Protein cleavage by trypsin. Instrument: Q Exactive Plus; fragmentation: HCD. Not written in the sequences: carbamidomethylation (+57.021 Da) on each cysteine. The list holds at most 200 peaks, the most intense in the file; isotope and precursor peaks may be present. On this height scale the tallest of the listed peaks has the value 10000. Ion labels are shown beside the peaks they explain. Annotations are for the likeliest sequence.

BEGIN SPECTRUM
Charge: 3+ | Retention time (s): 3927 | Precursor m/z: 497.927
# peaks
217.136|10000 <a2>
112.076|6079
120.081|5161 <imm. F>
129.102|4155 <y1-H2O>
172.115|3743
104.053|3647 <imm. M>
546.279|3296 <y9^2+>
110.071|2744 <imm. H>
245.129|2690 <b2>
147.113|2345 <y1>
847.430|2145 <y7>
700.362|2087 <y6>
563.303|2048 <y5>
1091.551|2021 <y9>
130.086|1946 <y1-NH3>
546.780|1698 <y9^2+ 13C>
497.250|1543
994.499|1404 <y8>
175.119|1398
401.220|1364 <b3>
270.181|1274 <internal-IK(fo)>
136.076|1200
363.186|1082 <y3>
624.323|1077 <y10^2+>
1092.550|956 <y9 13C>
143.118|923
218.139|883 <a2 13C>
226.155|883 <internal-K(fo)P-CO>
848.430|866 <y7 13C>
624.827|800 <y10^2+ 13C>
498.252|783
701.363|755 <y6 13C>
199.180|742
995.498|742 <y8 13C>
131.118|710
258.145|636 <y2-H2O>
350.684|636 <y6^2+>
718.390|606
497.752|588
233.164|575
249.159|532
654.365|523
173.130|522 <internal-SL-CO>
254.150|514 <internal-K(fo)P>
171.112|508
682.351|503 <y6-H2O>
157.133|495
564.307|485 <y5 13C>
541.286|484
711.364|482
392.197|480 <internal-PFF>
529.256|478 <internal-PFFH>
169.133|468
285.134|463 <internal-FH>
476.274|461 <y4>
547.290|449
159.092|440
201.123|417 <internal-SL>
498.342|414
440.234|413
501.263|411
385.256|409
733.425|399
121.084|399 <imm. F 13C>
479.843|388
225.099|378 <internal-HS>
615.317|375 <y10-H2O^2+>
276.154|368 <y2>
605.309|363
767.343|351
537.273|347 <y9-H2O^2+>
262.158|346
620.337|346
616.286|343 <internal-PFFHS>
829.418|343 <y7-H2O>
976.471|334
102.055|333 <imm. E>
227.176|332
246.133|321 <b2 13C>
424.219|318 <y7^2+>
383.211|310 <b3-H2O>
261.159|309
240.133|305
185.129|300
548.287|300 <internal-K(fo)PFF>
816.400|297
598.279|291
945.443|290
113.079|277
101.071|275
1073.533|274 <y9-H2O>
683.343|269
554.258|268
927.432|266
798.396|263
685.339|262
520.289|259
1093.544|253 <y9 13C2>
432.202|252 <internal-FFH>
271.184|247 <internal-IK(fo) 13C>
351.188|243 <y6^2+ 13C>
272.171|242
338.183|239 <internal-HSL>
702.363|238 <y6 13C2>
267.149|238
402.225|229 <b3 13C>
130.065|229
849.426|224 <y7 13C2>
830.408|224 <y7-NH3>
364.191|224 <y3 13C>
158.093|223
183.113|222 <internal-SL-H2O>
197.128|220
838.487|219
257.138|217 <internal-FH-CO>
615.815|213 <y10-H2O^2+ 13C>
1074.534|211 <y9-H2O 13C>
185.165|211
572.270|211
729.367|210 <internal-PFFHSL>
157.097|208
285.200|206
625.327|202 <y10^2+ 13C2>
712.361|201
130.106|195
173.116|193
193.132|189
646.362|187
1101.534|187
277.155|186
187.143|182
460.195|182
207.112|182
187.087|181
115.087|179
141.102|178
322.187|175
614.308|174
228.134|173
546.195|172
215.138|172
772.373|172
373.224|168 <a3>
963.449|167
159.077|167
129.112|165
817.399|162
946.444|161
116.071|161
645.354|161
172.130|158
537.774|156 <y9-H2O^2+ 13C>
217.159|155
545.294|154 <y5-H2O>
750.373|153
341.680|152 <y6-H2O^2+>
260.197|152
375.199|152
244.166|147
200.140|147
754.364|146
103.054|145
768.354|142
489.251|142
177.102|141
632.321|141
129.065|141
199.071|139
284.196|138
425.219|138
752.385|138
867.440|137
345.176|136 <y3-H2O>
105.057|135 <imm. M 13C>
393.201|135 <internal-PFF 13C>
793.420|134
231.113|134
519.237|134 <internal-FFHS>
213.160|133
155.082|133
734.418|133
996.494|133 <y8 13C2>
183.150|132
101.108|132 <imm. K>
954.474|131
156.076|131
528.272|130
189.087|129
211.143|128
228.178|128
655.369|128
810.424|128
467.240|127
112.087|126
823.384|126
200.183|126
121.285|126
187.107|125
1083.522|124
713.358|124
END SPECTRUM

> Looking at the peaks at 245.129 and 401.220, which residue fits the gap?
The gap comes to 156.091. The residue that fits is lysine (K) with formylation, residue mass 156.090.

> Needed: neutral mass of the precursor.
Neutral mass: 1490.759 Da; formula: (m/z − 1.00728) × 3.

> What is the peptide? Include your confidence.
MIK(fo)PFFHSLSEK
Confidence: 90%

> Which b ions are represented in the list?
b2 and b3.

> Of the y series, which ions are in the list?
y1, y2, y3, y4, y5, y6, y7, y8, y9 and y10.

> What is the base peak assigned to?
m/z 217.136 is assigned as a2, that is, the first 2 residues (MI), charge 1+, minus CO.